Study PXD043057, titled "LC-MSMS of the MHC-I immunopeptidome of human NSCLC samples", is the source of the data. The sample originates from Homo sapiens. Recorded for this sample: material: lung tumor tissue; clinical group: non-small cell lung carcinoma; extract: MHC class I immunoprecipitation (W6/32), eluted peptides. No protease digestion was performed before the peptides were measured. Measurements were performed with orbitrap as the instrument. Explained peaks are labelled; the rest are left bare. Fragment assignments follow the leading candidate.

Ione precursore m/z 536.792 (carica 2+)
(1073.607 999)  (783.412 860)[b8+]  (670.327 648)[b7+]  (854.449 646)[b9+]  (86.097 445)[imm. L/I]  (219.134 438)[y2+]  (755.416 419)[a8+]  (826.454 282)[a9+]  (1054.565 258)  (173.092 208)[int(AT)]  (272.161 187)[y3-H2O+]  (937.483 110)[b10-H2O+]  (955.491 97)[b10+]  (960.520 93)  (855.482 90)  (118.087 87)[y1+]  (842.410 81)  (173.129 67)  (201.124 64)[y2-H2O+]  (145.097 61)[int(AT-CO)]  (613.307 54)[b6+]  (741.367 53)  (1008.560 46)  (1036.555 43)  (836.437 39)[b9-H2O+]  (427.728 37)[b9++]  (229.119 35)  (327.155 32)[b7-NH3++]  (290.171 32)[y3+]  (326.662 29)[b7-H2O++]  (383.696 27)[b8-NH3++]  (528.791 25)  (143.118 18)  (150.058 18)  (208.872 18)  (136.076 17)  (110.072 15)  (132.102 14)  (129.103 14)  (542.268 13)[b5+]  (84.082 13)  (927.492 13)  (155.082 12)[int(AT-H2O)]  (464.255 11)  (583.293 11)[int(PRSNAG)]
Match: SPRSNAGIATV - 0.99
Mods: none
Theoretical neutral mass: 1071.5673 Da
Share of listed intensity explained: 71%
Backbone bonds with an ion: 6 of 10
From protein: Influenza virus NS1A-binding protein (IVNS1ABP, Q9Y6Y0)
Protein's organism: Homo sapiens